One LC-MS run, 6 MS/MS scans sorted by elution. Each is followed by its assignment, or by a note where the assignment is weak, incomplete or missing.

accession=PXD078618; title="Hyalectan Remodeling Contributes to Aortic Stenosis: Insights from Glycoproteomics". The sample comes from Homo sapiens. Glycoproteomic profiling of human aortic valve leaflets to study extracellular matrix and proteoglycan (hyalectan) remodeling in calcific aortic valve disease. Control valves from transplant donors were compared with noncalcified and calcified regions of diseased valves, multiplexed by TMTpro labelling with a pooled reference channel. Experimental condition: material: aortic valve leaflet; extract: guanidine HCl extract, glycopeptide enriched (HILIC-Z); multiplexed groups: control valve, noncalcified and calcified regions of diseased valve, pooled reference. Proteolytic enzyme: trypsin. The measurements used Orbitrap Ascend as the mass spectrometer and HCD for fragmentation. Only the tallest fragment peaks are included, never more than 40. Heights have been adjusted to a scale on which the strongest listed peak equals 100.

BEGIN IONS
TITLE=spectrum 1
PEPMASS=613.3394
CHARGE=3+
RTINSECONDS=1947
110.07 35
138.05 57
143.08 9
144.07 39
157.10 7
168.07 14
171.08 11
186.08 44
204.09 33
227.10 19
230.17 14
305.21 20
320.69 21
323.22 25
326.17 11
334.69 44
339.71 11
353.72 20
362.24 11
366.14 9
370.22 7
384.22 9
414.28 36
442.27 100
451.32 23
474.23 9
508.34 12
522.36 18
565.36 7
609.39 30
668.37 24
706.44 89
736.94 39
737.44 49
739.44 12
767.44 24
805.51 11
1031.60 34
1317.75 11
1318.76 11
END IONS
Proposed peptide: [+304.2071]-HPEVPS[+365.1322]AK[+304.2071]
Match probability: 0.90
Ion assignments:
m/z 110.07: Imm-H
m/z 138.05: HexNAc fragment
m/z 144.07: HexNAc fragment
m/z 168.07: HexNAc-2H2O
m/z 186.08: HexNAc-H2O
m/z 204.09: HexNAc
m/z 227.10: int. PE
m/z 305.21: tag ion
m/z 326.17: int. PEV
m/z 334.69: b3^2+
m/z 353.72: y4^2+
m/z 366.14: HexHexNAc
m/z 384.22: b4^2+
m/z 414.28: a1
m/z 442.27: b1
m/z 451.32: y1
m/z 522.36: y2
m/z 609.39: y3
m/z 668.37: b3
m/z 706.44: y4
m/z 736.94: Y0^2+
m/z 737.44: Y0^2+ isotope
m/z 739.44: a4
m/z 767.44: b4
m/z 805.51: y5
m/z 1031.60: y7

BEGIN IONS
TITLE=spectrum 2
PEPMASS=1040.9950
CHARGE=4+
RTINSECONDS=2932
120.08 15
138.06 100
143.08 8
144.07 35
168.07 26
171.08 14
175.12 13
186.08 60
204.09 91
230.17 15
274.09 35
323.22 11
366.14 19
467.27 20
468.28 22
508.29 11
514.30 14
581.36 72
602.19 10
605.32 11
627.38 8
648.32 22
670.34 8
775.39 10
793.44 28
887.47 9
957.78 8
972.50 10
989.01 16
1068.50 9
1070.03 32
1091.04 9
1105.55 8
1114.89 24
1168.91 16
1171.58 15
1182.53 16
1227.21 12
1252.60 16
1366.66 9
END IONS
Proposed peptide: unassigned

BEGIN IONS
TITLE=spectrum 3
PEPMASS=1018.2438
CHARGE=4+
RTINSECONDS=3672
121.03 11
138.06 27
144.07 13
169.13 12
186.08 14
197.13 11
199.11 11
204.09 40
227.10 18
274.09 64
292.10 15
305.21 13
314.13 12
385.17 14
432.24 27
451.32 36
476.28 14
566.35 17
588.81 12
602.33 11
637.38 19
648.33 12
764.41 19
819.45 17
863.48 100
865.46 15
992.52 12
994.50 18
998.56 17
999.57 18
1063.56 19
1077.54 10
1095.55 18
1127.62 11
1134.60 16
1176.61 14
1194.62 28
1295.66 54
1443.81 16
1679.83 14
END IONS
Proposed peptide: no peptide assigned

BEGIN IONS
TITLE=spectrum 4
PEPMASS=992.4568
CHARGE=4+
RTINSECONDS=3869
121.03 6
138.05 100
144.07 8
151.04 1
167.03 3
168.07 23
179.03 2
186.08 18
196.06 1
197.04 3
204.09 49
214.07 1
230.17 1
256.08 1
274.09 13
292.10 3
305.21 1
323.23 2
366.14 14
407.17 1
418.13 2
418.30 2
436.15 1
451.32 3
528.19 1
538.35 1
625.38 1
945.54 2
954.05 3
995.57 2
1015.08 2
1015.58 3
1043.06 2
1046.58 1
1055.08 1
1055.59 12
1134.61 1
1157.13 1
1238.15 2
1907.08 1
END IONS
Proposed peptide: [+304.2071]-LGINASFFQSSK[+304.2071], glycosylated (about 2060 Da of glycan, composition uncertain)
Match probability: 0.90
Ion assignments:
m/z 138.05: HexNAc fragment
m/z 144.07: HexNAc fragment
m/z 168.07: HexNAc-2H2O
m/z 186.08: HexNAc-H2O
m/z 204.09: HexNAc
m/z 274.09: NeuAc-H2O
m/z 292.10: NeuAc
m/z 305.21: tag ion
m/z 366.14: HexHexNAc
m/z 418.30: b1
m/z 451.32: y1
m/z 528.19: Hex2HexNAc
m/z 538.35: y2
m/z 625.38: y3
m/z 954.05: Y0^2+
m/z 1055.59: Y1^2+
m/z 1134.61: y7
m/z 1157.13: Y2^2+
m/z 1238.15: Y3^2+
m/z 1907.08: Y0

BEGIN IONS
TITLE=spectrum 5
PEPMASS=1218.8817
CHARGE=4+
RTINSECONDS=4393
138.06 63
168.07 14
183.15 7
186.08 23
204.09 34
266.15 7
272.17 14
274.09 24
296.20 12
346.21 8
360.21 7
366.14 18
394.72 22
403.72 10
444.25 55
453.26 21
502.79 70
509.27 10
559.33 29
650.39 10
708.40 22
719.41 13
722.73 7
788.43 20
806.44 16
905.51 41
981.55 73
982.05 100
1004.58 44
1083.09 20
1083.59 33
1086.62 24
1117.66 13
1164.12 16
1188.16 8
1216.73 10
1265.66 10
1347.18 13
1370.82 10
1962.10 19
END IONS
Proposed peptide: no confident match

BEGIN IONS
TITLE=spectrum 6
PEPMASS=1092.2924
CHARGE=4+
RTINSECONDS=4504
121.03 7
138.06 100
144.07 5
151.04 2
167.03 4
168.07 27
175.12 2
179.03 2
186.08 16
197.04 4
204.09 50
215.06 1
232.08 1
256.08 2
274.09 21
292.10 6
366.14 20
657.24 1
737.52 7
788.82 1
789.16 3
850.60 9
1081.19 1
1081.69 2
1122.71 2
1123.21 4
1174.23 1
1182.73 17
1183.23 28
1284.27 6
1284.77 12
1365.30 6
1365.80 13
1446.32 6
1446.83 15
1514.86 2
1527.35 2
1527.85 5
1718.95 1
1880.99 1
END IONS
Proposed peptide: [+304.2071]-K[+304.2071]LPPGLLAN[+2204.7724]FTLLR
Match probability: 0.90
Ion assignments:
m/z 138.06: HexNAc fragment
m/z 144.07: HexNAc fragment
m/z 168.07: HexNAc-2H2O
m/z 175.12: y1
m/z 186.08: HexNAc-H2O
m/z 204.09: HexNAc
m/z 274.09: NeuAc-H2O
m/z 292.10: NeuAc
m/z 366.14: HexHexNAc
m/z 657.24: HexHexNAcNeuAc
m/z 737.52: b1
m/z 788.82: Y1^3+
m/z 789.16: Y1^3+ isotope
m/z 850.60: b2
m/z 1081.19: Y0^2+
m/z 1081.69: Y0^2+ isotope
m/z 1182.73: Y1^2+
m/z 1183.23: Y1^2+ isotope
m/z 1284.27: Y2^2+
m/z 1284.77: Y2^2+ isotope
m/z 1365.30: Y3^2+
m/z 1365.80: Y3^2+ isotope
m/z 1446.32: Y4^2+
m/z 1446.83: Y4^2+ isotope
m/z 1527.35: Y5^2+
m/z 1527.85: Y5^2+ isotope